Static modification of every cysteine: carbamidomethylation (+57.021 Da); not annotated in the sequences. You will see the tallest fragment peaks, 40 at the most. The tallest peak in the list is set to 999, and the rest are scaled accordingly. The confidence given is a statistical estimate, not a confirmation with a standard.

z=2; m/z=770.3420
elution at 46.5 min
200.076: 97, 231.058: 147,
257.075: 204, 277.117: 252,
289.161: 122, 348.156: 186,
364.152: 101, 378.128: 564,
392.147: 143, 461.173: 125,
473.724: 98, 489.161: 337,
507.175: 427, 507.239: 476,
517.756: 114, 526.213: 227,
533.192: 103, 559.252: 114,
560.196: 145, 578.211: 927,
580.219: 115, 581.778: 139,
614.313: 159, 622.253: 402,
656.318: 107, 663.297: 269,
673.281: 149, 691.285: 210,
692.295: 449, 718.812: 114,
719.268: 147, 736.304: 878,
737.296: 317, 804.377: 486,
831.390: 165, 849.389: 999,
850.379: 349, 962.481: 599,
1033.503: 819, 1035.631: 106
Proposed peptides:
* DDFEALLNDSMGGR (confidence 0.99)
Chemical formula: C63H98N18O25S | Calculated mass: 1538.6671 Da | Mass error: +1.5 ppm | Explained intensity: 76% | Cleavages seen: 9 of 13 | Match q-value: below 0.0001 | From protein: 30S ribosomal protein S1 (CCNA_03702, A0A0H3CCW5) | Position in protein: 12-25 | Observed mass: 1538.669 Da | Residues whose order the peaks leave open: S10-M11, G12-R14
Assigned peaks:
200.076: 97 "?", 231.058: 147 "b2",
257.075: 204 "?", 277.117: 252 "int FE",
289.161: 122 "y3", 348.156: 186 "int FEA",
364.152: 101 "?", 378.128: 564 "b3",
392.147: 143 "int DFE", 461.173: 125 "?",
473.724: 98 "?", 489.161: 337 "b4-H2O",
507.175: 427 "b4", 507.239: 476 "y5",
517.756: 114 "?", 526.213: 227 "?",
533.192: 103 "?", 559.252: 114 "?",
560.196: 145 "b5-H2O", 578.211: 927 "b5",
580.219: 115 "?", 581.778: 139 "y11++",
614.313: 159 "?", 622.253: 402 "y6",
656.318: 107 "?", 663.297: 269 "a6",
673.281: 149 "b6-H2O", 691.285: 210 "b6",
692.295: 449 "?", 718.812: 114 "?",
719.268: 147 "y7-NH3", 736.304: 878 "y7",
737.296: 317 "?", 804.377: 486 "b7",
831.390: 165 "y8-H2O", 849.389: 999 "y8",
850.379: 349 "?", 962.481: 599 "y9",
1033.503: 819 "y10", 1035.631: 106 "?"

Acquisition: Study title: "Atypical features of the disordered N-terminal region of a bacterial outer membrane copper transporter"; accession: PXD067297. Sample source (organism): Caulobacter vibrioides NA1000. The sample: strain: NA1000; medium: PYE. Proteins were digested with trypsin. The data come from timsTOF Pro.